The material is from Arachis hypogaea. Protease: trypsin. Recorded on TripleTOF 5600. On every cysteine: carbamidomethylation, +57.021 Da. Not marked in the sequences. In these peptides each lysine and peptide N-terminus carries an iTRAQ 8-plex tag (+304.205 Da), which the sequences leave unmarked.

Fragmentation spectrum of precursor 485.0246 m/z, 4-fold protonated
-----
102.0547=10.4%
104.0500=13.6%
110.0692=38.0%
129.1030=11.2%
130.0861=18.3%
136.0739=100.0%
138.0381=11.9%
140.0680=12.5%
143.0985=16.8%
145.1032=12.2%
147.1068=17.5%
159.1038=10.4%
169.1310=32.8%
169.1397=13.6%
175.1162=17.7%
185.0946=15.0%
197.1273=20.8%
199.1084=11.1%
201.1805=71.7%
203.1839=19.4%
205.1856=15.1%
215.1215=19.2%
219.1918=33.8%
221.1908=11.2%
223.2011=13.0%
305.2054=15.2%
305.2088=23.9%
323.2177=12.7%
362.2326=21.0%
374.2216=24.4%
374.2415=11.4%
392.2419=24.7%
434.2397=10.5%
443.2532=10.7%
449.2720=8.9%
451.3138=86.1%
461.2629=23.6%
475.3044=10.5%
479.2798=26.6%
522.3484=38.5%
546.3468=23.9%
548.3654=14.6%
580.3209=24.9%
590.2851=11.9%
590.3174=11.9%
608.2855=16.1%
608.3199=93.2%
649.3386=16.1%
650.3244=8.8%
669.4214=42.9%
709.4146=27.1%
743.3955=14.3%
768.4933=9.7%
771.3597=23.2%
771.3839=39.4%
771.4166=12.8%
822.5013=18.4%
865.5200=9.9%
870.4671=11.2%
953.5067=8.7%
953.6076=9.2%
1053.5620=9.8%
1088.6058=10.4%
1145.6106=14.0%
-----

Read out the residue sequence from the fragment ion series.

Taking the precursor at m/z 485.0246 with its charge of 4+, we get a neutral mass of 1936.069 Da.

y ladder (C-terminus first), start = water + proton (19.018):
y1 451.3138: +432.2960 = K(+304.21)
y2 522.3484: +71.0346 = A
y3 669.4214: +147.0730 = F
y4 768.4933: +99.0719 = V
The last y ion falls 1168.58 short of MH+, which corresponds to an unresolved gap

From a start of one proton (1.007), the b ions read from the N-terminal end:
b1 392.2419: +391.2346 = S with the terminal +304.21
b2 479.2798: +87.0379 = S
b3 608.3199: +129.0401 = E
b4 771.3839: +163.0640 = Y
b5 870.4671: +99.0832 = V

From b 870.4671, y 768.4933 and the neutral mass: 299.12 = an unresolved gap

That gives SSEYV{299.12}VFAK; these steps do not settle the rest.

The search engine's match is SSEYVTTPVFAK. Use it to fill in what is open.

The gap of 299.12 is TTP, calculated 299.148.
The whole peptide comes to 1936.077 Da, against 1936.069 measured.

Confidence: almost certain
Peak assignments:
* 102.0547 = imm E
* 136.0739 = imm Y
* 392.2419 = b1
* 451.3138 = y1
* 461.2629 = b2-H2O
* 479.2798 = b2
* 522.3484 = y2
* 580.3209 = a3
* 590.3174 = b3-H2O
* 608.3199 = b3
* 669.4214 = y3
* 768.4933 = y4
* 771.3839 = b4
* 870.4671 = b5
* 953.5067 = b6-H2O